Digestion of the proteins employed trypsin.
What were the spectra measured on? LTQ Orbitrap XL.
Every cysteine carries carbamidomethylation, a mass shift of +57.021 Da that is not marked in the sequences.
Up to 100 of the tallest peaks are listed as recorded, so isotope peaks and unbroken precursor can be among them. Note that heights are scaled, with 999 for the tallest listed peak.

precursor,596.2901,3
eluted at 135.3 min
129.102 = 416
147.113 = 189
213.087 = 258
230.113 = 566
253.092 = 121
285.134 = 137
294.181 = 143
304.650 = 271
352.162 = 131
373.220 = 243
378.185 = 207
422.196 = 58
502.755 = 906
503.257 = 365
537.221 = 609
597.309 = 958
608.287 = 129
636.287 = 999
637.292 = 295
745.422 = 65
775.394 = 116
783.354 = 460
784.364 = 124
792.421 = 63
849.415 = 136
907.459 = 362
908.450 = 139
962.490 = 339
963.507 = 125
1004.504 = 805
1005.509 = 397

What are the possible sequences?
FHHDVFPDQQELFK
Conf.: 0.99

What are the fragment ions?
- y1-18, 129.102
- y1, 147.113
- internal PD, 213.087
- internal HD, 253.092
- b2, 285.134
- y2, 294.181
- internal HDV, 352.162
- b3, 422.196
- y8^2+, 502.755
- y8^2+ M+1, 503.257
- b4, 537.221
- b5, 636.287
- b5 M+1, 637.292
- y6-17, 775.394
- b6, 783.354
- b6 M+1, 784.364
- y6, 792.421
- y7, 907.459
- y8, 1004.504
- y8 M+1, 1005.509

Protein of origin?
Carbonic anhydrase (cynT, Q88RM9), residues 32 to 45.

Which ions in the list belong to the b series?
b2, b3, b4, b5 and b6.

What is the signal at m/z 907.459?
The ion observed at m/z 907.459 is y7. It represents the last 7 residues (DQQELFK), charge 1+.

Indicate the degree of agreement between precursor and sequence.
Referenced to the computed m/z of 596.2898, the error is +0.6 ppm.